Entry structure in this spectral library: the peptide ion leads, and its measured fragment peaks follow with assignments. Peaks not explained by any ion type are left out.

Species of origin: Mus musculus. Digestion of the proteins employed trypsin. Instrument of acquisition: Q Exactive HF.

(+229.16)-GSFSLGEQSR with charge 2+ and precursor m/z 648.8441
101.072 176 "immonium Q"
102.056 113 "immonium E"
112.088 142 "immonium R-NH3"
120.081 40 "immonium F"
158.093 216 "y1-NH3"
175.119 546 "y1"
230.171 1000 "whole tag"
245.125 42 "y2-NH3"
287.192 71 "b1"
315.130 33 "int. GEQ"
346.229 63 "a2"
372.198 32 "y3-H2O"
374.224 114 "b2"
390.210 152 "y3"
493.298 69 "a3"
521.293 112 "b3"
576.275 70 "y5"
580.329 113 "a4"
590.316 42 "b4-H2O"
608.323 372 "b4"
639.837 44 "prec-H2O(2+)"
689.359 54 "y6"
693.416 70 "a5"
721.408 123 "b5"
760.420 43 "b6-H2O"
778.433 236 "b6"
879.480 144 "a7"
907.472 168 "b7"
923.464 49 "y8"
Confidence in the match: very strong, 99%

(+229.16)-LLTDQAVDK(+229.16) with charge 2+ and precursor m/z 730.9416
101.071 11 "immonium Q"
230.171 1000 "whole tag"
244.093 13 "int. DQ"
315.260 213 "a1"
343.255 353 "b1"
345.140 12 "int. TDQ"
376.276 469 "y1"
416.179 19 "int. TDQA"
428.343 36 "a2"
456.339 165 "b2"
491.304 132 "y2"
557.388 61 "b3"
590.373 89 "y3"
654.406 21 "b4-H2O"
661.410 80 "y4"
672.414 292 "b4"
771.456 25 "y5-H2O"
772.447 47 "y5-NH3"
789.469 86 "y5"
800.472 127 "b5"
843.513 24 "a6"
871.510 103 "b6"
904.497 44 "y6"
970.578 42 "b7"
1005.546 75 "y7"
1085.607 64 "b8"
1118.627 55 "y8"
Confidence in the match: very strong, 99%

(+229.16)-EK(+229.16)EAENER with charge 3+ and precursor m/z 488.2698
102.056 298 "immonium E"
112.088 244 "immonium R-NH3"
158.092 271 "y1-NH3"
175.119 1000 "y1"
230.171 734 "whole tag"
304.161 87 "y2"
331.217 114 "a1"
358.739 86 "b2(2+)"
359.213 171 "b1"
401.179 131 "y3-NH3"
418.205 261 "y3"
423.261 408 "b3(2+)"
458.779 319 "b4(2+)"
523.302 337 "b5(2+)"
547.248 69 "y4"
552.795 113 "y7(2+)"
558.349 54 "int. K(+229.16)EA"
580.323 293 "b6(2+)"
618.285 321 "y5"
687.389 82 "int. K(+229.16)EAE"
747.329 113 "y6"
Confidence in the match: very strong, 99%

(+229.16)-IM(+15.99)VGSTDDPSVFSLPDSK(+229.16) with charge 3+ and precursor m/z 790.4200
120.081 265 "immonium F"
157.097 78 "int. VG"
167.082 279 "int. PS-H2O"
185.092 153 "int. PS"
213.088 76 "int. DP"
230.171 903 "whole tag"
315.260 91 "a1"
332.109 55 "int. TDD"
338.198 79 "y4(2+)"
343.255 128 "b1"
376.276 313 "y1"
463.308 630 "y2"
490.290 132 "b2"
578.336 197 "y3"
589.358 115 "b3"
646.380 168 "b4"
675.389 1000 "y4"
733.415 138 "b5"
834.461 61 "b6"
875.503 80 "y6"
885.492 124 "b7-CH4SO"
949.487 211 "b7"
1000.517 349 "b8-CH4SO"
1022.582 56 "y7"
1046.500 57 "b8-H2O"
1064.512 520 "b8"
1230.588 222 "b10-H2O"
1248.602 58 "b10"
Confidence in the match: very strong, 99%

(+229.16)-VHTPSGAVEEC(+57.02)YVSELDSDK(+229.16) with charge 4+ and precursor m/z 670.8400
102.056 223 "immonium E"
110.072 160 "immonium H"
133.043 273 "immonium C(cam)"
136.076 962 "immonium Y"
189.087 105 "int. SE-CO"
199.072 55 "int. SE-H2O"
201.124 58 "int. VE-CO"
217.082 172 "int. SE"
229.119 95 "int. VE"
230.171 578 "whole tag"
241.082 73 "int. EE-H2O"
259.093 57 "int. EE"
290.081 60 "int. EC(+57.02)"
301.244 54 "a1"
313.151 80 "int. PSGA"
329.239 108 "b1"
376.221 59 "b5(2+)"
376.276 780 "y1"
395.725 152 "b6-H2O(2+)"
401.113 87 "int. EEC(+57.02)-H2O"
404.730 321 "b6(2+)"
419.123 58 "int. EEC(+57.02)"
431.243 158 "b7-H2O(2+)"
440.249 1000 "b7(2+)"
466.298 186 "b2"
480.778 59 "b8-H2O(2+)"
489.783 471 "b8(2+)"
491.304 209 "y2"
545.300 78 "b9-H2O(2+)"
554.305 562 "b9(2+)"
567.347 409 "b3"
578.336 486 "y3"
609.819 55 "b10-H2O(2+)"
618.826 332 "b10(2+)"
675.353 55 "y4-H2O"
693.363 495 "y4"
698.842 115 "b11(2+)"
806.448 171 "y5"
808.455 64 "b6"
851.497 63 "a7"
879.491 273 "b7"
978.559 212 "b8"
1022.523 146 "y7"
1107.604 75 "b9"
1236.647 83 "b10"
Confidence in the match: very strong, 99%